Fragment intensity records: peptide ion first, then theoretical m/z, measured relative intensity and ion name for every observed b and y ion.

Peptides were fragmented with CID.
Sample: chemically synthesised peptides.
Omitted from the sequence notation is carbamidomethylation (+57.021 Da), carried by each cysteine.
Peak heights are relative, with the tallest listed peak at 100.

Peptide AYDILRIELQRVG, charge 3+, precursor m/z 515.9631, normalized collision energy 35
(235.108,11) [b2]
(286.679,2) [y5²⁺]
(331.209,2) [y3]
(350.135,9) [b3]
(351.201,2) [y6²⁺]
(366.706,6) [b6²⁺]
(407.743,2) [y7²⁺]
(423.248,5) [b7²⁺]
(459.267,6) [y4]
(463.219,6) [b4]
(485.793,10) [y8²⁺]
(487.769,8) [b8²⁺]
(542.335,19) [y9²⁺]
(544.311,4) [b9²⁺]
(572.352,8) [y5]
(576.303,3) [b5]
(598.877,24) [y10²⁺]
(656.391,100) [y11²⁺]
(686.391,3) [b11²⁺]
(701.394,3) [y6]
(732.404,2) [b6]
(735.925,2) [b12²⁺]
(737.922,6) [y12²⁺]
(814.478,3) [y7]

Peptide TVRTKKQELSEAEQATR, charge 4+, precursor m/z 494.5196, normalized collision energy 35
(175.119,3) [y1]
(201.123,2) [b2]
(229.640,6) [b4²⁺]
(238.135,6) [y4²⁺]
(276.167,12) [y2]
(293.687,4) [b5²⁺]
(302.656,4) [y5²⁺]
(338.175,3) [y6²⁺]
(347.204,32) [y3]
(402.696,2) [y7²⁺]
(434.245,9) [b11³⁺]
(446.212,6) [y8²⁺]
(458.272,43) [b4]
(463.904,2) [y12³⁺]
(475.262,40) [y4]
(486.285,11) [b8²⁺]
(500.939,43) [b13³⁺]
(506.602,8) [y13³⁺]
(542.827,3) [b9²⁺]
(543.625,100) [b14³⁺]
(567.275,18) [y10²⁺]
(586.367,8) [b5]
(592.318,1) [y15³⁺]
(600.987,3) [b16³⁺]
(604.305,7) [y5]
(625.341,2) [y16³⁺]
(650.865,22) [b11²⁺]
(675.342,1) [y6]
(686.383,40) [b12²⁺]
(750.904,29) [b13²⁺]
(814.934,2) [b14²⁺]

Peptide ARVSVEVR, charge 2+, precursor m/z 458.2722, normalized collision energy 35
(175.119,11) [y1]
(228.146,3) [b2]
(257.161,6) [b5²⁺]
(274.187,97) [y2]
(403.230,2) [y3]
(414.246,4) [b4]
(422.754,1) [y7²⁺]
(502.298,2) [y4]
(513.314,5) [b5]
(589.330,8) [y5]
(642.357,100) [b6]
(688.399,13) [y6]
(741.425,10) [b7]

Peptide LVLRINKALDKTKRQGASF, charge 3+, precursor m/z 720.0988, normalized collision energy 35
(213.160,2) [b2]
(253.118,4) [y2]
(324.155,1) [y3]
(326.244,2) [b3]
(333.172,1) [y6²⁺]
(381.177,4) [y4]
(397.219,2) [y7²⁺]
(419.287,1) [b7²⁺]
(447.743,3) [y8²⁺]
(454.806,12) [b8²⁺]
(482.345,6) [b4]
(509.235,2) [y5]
(511.348,42) [b9²⁺]
(569.304,30) [y10²⁺]
(595.429,7) [b5]
(625.846,9) [y11²⁺]
(632.909,49) [b11²⁺]
(661.365,16) [y12²⁺]
(665.337,100) [y6]
(683.432,16) [b12²⁺]
(709.472,10) [b6]
(747.480,13) [b13²⁺]
(782.434,2) [y14²⁺]
(793.432,28) [y7]
(825.531,12) [b14²⁺]
(837.567,16) [b7]
(838.976,12) [y15²⁺]
(889.560,5) [b15²⁺]
(894.479,52) [y8]
(908.604,15) [b8]
(917.026,1) [y16²⁺]
(918.070,4) [b16²⁺]
(953.589,11) [b17²⁺]
(973.568,10) [y17²⁺]
(997.105,3) [b18²⁺]
(1021.688,11) [b9]
(1022.574,26) [y9]
(1023.103,10) [y18²⁺]
(1136.715,43) [b10]
(1137.601,29) [y10]
(1250.685,5) [y11]
(1264.810,3) [b11]

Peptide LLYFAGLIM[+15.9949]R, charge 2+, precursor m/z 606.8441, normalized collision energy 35
(175.119,3) [y1]
(227.175,34) [b2]
(322.154,21) [y2]
(390.239,34) [b3]
(412.228,3) [y7²⁺]
(435.238,47) [y3]
(493.760,100) [y8²⁺]
(537.307,23) [b4]
(548.323,21) [y4]
(550.302,9) [y9²⁺]
(665.366,13) [b6]
(676.381,86) [y6]
(778.450,29) [b7]
(823.449,77) [y7]
(891.534,14) [b8]
(986.513,99) [y8]
(1038.569,9) [b9]
(1099.597,3) [y9]

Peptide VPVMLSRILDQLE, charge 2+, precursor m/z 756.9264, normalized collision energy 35
(261.145,10) [y2]
(296.197,2) [b3]
(389.203,4) [y3]
(427.237,3) [b4]
(448.773,2) [b8²⁺]
(487.269,7) [y8²⁺]
(504.230,21) [y4]
(505.315,6) [b9²⁺]
(540.321,6) [b5]
(562.828,13) [b10²⁺]
(609.332,12) [y10²⁺]
(617.314,12) [y5]
(626.858,100) [b11²⁺]
(627.353,37) [b6]
(658.866,4) [y11²⁺]
(683.400,97) [b12²⁺]
(707.392,11) [y12²⁺]
(730.398,13) [y6]
(783.455,10) [b7]
(886.499,5) [y7]
(896.539,25) [b8]
(973.531,14) [y8]
(1009.623,92) [b9]
(1086.615,8) [y9]
(1124.650,25) [b10]
(1217.656,8) [y10]
(1252.708,35) [b11]
(1316.724,2) [y11]
(1365.792,5) [b12]

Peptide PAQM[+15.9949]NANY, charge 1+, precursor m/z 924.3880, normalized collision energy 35
(297.156,8) [b3]
(444.191,35) [b4]
(558.234,19) [b5]
(628.240,15) [y5]
(629.271,54) [b6]
(743.314,100) [b7]
(756.298,23) [y6]
(827.335,5) [y7]

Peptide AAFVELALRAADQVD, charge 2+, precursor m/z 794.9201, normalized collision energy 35
(361.172,3) [y3]
(476.199,18) [y4]
(486.287,3) [b9²⁺]
(521.806,5) [b10²⁺]
(547.236,3) [y5]
(557.324,8) [b11²⁺]
(614.838,9) [b12²⁺]
(618.273,8) [y6]
(631.345,3) [b6]
(678.867,76) [b13²⁺]
(702.382,7) [b7]
(728.401,100) [b14²⁺]
(774.374,8) [y7]
(815.466,7) [b8]
(887.458,5) [y8]
(958.495,3) [y9]
(971.567,28) [b9]
(1042.604,14) [b10]
(1071.579,1) [y10]
(1113.641,65) [b11]
(1228.668,14) [b12]
(1356.727,12) [b13]

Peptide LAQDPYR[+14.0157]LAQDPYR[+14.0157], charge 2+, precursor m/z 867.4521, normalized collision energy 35
(449.251,65) [y3]
(653.849,65) [y10²⁺]
(692.336,1) [y5]
(711.362,2) [y11²⁺]
(763.373,2) [y6]
(858.447,29) [b7]
(876.457,2) [y7]
(1170.627,2) [b10]
(1285.654,100) [b11]
(1545.770,2) [b13]

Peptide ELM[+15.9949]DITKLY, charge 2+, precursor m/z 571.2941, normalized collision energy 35
(182.081,14) [y1]
(295.165,12) [y2]
(390.169,7) [b3]
(423.260,10) [y3]
(424.215,4) [b7²⁺]
(450.231,3) [y7²⁺]
(480.757,100) [b8²⁺]
(505.196,1) [b4]
(524.308,12) [y4]
(618.280,3) [b5]
(637.392,1) [y5]
(719.328,2) [b6]
(752.419,3) [y6]
(847.423,5) [b7]
(899.454,3) [y7]
(960.507,24) [b8]